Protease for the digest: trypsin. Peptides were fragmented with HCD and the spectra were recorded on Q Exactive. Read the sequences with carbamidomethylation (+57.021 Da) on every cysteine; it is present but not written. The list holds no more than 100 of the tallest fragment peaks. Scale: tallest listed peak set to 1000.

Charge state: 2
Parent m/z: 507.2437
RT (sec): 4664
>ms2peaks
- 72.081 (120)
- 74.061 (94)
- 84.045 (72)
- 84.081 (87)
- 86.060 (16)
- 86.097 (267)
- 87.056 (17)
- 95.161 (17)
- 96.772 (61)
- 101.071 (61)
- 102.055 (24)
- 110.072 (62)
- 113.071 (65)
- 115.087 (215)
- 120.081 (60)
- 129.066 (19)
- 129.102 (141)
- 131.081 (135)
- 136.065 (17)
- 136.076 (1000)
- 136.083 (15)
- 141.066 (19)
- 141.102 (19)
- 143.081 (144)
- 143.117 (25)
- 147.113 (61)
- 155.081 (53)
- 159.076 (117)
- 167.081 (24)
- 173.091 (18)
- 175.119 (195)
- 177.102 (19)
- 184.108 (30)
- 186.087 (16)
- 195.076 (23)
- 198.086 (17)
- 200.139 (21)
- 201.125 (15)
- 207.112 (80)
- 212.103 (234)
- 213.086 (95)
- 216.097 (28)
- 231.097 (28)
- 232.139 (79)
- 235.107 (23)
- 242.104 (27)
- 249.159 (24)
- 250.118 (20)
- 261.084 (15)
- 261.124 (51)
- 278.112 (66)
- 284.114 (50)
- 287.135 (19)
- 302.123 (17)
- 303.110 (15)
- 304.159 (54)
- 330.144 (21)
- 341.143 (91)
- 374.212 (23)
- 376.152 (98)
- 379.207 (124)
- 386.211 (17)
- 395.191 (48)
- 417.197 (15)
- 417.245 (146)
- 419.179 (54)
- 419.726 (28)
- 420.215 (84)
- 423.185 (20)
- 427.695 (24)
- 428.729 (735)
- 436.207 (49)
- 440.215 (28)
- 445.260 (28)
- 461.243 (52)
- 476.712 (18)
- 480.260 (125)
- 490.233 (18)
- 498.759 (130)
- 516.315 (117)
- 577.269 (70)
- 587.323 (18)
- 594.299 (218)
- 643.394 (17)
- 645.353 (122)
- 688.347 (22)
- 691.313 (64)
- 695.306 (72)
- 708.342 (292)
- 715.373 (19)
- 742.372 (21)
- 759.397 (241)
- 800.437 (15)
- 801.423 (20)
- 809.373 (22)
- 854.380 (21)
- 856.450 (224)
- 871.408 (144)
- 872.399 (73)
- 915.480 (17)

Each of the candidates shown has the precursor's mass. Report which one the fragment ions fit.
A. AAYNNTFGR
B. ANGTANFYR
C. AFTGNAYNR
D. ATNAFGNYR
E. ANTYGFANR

Answer: A
The counts of b and y ions that match are 9 for A, 2 for B, 1 for C, 3 for D and 3 for E.

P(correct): 99%
Explained peaks: 175.12 y1, 232.14 y2, 379.21 y3, 480.26 y4, 594.30 y5, 708.34 y6, 871.41 y7, 436.21 y7^2, 143.08 b2, 577.27 y5-17, 691.31 y6-17, 854.38 y7-17, 427.70 y7-17^2, 115.09 a2, 74.06 imm T, 87.06 imm N, 120.08 imm F, 136.08 imm Y